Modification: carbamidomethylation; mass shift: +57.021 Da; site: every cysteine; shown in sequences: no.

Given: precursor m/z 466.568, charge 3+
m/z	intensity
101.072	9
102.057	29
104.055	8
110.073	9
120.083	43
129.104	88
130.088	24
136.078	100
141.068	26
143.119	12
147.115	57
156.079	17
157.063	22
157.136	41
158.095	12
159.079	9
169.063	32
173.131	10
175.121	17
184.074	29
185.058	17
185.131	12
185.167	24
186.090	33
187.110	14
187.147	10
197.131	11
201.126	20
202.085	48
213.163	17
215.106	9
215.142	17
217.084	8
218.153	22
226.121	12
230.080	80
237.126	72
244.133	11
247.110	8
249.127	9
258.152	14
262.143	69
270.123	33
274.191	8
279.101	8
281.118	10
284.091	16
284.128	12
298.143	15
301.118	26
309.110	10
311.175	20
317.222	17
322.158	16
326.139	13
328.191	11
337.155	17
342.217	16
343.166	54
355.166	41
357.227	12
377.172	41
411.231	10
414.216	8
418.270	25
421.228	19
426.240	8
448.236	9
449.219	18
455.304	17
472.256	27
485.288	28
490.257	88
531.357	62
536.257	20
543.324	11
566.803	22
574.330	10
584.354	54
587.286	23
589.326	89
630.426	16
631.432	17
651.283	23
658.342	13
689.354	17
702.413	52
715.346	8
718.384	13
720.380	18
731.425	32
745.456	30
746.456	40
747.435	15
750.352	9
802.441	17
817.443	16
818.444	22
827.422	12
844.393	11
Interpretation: KNVLEYDDVM(+15.99)R (probable, 90%)
Modifications: oxidation on M10; Molecular formula: C59H96N16O21S; Monoisotopic mass: 1396.6657 Da; Bond coverage: 8 of 10; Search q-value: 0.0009; Measured neutral mass: 1396.682 Da
Peak identities:
m/z 175.12: y1
m/z 322.16: y2
m/z 421.23: y3
m/z 536.26: y4
m/z 651.28: y5
m/z 342.22: b3
m/z 455.30: b4
m/z 584.35: b5
m/z 158.10: y1-NH3
m/z 357.23: y3-CH4SO
m/z 472.26: y4-CH4SO
m/z 587.29: y5-CH4SO
m/z 750.35: y6-CH4SO
m/z 226.12: b2-NH3
m/z 102.06: Imm-E
m/z 104.06: Imm-M
m/z 136.08: Imm-Y
Probably mixed in: NDLVIDDK (2+, m/z 466.25): y1 147.12, b2 230.08, y2 262.14, b3 343.17, y3 377.17, y4 490.26, y5 589.33, y6 702.41, y7 817.44

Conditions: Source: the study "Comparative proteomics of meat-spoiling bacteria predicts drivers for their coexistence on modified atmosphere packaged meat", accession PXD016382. The sample: material: bacterial cells; medium: meat simulation medium; time: exponential growth phase. Proteolysis: trypsin. Peptides were fragmented with HCD and the spectra were recorded on Q Exactive HF-X.